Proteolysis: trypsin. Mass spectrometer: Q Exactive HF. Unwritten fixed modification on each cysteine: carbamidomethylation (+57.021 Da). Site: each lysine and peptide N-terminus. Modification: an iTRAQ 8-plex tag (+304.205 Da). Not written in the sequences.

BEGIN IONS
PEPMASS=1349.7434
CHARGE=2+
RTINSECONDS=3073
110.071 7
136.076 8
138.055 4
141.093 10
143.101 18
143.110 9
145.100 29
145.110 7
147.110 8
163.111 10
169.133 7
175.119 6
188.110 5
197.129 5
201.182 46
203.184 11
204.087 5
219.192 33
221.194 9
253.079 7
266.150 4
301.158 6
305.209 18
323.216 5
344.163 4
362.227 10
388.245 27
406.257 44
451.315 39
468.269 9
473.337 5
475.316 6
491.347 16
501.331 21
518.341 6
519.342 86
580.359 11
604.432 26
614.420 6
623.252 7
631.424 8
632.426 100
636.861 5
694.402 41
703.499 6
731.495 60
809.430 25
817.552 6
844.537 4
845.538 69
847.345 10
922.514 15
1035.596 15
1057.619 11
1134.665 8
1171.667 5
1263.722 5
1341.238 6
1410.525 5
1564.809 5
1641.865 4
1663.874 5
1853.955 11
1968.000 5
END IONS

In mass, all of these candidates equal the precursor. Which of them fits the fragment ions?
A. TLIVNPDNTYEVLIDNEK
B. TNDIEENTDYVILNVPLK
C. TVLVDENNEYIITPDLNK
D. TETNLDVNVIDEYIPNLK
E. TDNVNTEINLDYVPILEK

Select A (TLIVNPDNTYEVLIDNEK). b and y ions matched in the spectrum: 20 for A, 2 for B, 2 for C, 2 for D and 3 for E.

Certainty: confident, 99%
Peaks accounted for: 136.08 is Y immonium; 406.26 is b1; 451.32 is y1; 491.35 is a2; 501.33 is b2-H2O; 519.34 is b2; 580.36 is y2; 604.43 is a3; 614.42 is b3-H2O; 632.43 is b3; 694.40 is y3; 703.50 is a4; 731.50 is b4; 809.43 is y4; 845.54 is b5; 922.51 is y5; 1035.60 is y6; 1057.62 is b7; 1134.67 is y7; 1171.67 is b8; 1263.72 is y8; 1341.24 is parent-NH3++; 1564.81 is b11; 1641.87 is y11; 1663.87 is b12; 1853.96 is y13; 1968.00 is y14